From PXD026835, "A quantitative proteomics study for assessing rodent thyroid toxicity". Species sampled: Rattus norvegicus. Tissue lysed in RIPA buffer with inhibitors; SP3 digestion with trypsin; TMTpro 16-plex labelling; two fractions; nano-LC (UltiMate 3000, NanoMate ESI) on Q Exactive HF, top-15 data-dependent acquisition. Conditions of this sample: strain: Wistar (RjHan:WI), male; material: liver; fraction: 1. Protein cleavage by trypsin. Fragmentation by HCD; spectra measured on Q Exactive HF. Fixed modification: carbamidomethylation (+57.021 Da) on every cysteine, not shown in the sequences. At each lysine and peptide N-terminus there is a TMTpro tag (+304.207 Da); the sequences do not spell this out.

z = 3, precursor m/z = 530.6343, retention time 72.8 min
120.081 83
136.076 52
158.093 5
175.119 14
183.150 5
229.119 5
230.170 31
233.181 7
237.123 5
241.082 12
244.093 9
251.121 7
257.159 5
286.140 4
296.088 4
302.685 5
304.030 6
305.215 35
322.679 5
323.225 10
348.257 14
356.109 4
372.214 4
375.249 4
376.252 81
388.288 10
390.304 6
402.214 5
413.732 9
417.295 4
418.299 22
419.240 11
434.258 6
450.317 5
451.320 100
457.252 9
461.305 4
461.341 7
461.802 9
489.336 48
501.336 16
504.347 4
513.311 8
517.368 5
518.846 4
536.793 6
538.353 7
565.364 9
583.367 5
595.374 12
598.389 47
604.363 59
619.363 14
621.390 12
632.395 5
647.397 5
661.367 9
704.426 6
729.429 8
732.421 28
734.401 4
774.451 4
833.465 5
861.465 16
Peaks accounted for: 120.081 [immonium F]; 229.119 [internal-ID]; 244.093 [internal-DQ]; 305.215 [tag ion]; 348.257 [a1]; 376.252 [b1]; 451.320 [y1]; 461.341 [a2]; 489.336 [b2]; 598.389 [y2]; 604.363 [b3]; 704.426 [a4]; 729.429 [y3]; 732.421 [b4]; 833.465 [a5]; 861.465 [b5]
Top hit: AIDQEMFK [almost certain, 99%]
Elemental formula: C59[13C]14H118N12[15N]4O20S
Monoisotopic mass: 1588.8780 Da
Neutral mass: 1588.881 Da
Order not shown by the fragments: none